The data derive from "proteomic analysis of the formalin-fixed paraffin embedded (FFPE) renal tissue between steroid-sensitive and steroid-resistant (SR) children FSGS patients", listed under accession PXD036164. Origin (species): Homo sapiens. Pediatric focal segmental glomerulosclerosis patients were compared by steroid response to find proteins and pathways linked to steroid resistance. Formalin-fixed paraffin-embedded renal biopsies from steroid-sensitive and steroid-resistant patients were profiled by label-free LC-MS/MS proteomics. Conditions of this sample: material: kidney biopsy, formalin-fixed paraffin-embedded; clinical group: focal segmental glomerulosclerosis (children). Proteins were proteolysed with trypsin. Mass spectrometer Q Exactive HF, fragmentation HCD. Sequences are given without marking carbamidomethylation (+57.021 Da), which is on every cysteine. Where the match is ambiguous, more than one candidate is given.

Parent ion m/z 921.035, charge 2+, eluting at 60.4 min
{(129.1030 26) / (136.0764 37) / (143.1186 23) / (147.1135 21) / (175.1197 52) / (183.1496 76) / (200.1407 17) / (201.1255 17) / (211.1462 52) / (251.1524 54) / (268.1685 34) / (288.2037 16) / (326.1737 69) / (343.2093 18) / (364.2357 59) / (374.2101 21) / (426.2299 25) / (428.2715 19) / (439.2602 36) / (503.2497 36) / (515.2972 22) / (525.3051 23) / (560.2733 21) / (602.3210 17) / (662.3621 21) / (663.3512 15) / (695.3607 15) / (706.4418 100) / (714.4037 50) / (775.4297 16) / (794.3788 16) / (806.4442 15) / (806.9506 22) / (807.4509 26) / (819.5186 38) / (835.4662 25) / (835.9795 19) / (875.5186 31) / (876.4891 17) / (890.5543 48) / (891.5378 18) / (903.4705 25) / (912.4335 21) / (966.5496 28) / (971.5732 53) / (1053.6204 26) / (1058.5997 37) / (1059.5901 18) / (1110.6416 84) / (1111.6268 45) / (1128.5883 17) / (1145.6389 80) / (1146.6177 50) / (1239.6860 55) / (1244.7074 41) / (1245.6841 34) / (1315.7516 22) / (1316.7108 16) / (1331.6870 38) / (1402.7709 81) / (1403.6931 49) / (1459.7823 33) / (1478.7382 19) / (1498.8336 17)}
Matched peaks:
175.12 → y1 +R
515.30 → y5
662.36 → y6 +F
971.57 → y9 +PVL
1058.60 → y10 +S
1145.64 → y11 +S
1244.71 → y12 +V
1315.75 → y13 +A
1402.77 → y14 +S
1459.78 → y15 +G
835.47 → y17^2+ +PL
268.17 → b3 +GLP
525.31 → b6 +LGS
143.12 → a2
Call: GLPLGSAVSSPVLFSPVGR at M+1 - 0.90
Elemental formula: C84H138N22O24
Bonds covered: 12 of 18